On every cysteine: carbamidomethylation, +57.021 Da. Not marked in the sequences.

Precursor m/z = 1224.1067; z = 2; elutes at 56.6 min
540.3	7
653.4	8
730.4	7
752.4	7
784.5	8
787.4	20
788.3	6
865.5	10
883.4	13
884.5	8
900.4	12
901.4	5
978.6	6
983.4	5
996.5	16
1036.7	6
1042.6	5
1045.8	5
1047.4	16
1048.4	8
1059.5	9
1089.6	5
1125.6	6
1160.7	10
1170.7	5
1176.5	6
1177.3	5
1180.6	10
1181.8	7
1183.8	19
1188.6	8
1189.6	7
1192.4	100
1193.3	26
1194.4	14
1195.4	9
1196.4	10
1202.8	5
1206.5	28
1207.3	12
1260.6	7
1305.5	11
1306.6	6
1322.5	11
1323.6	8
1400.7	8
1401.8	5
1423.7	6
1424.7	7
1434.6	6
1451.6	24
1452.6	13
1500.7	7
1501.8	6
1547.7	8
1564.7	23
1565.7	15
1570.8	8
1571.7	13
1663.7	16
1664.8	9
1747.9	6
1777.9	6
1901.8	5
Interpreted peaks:
730.4,y6
787.4,y7
900.4,y8
1047.4,y9
1194.4,y10
1322.5,y11
1451.6,y12
1564.7,y13
1663.7,y14
784.5,b7
883.4,b8
996.5,b9
1125.6,b10
1400.7,b12
1176.5,y10-H2O
1305.5,y11-NH3
1434.6,y12-NH3
540.3,b5-H2O
653.4,b6-H2O
865.5,b8-H2O
978.6,b9-H2O
788.3,y7 iso1
884.5,b8 iso1
901.4,y8 iso1
1048.4,y9 iso1
1177.3,y10-H2O iso1
1195.4,y10 iso1
1306.6,y11-NH3 iso1
1323.6,y11 iso1
1401.8,b12 iso1
1452.6,y12 iso1
1565.7,y13 iso1
1664.8,y14 iso1
ID: DEIISLLVLEQFM(ox)IGGHCNDK, 99%
Chemical formula: C106H171N27O35S2; Mass error: +4.7 ppm; Matched intensity: 48%; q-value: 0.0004; Observed mass: 2446.199 Da; Order taken from the database: D1-L7, G16-K21

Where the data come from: Sample conditions: run type: standard; material: synthetic tryptic peptide pool. Which instrument and fragmentation? Orbitrap Fusion ETD and CID. Low-resolution MS/MS; allow 0.5 m/z on fragment masses. Material: synthetic peptides.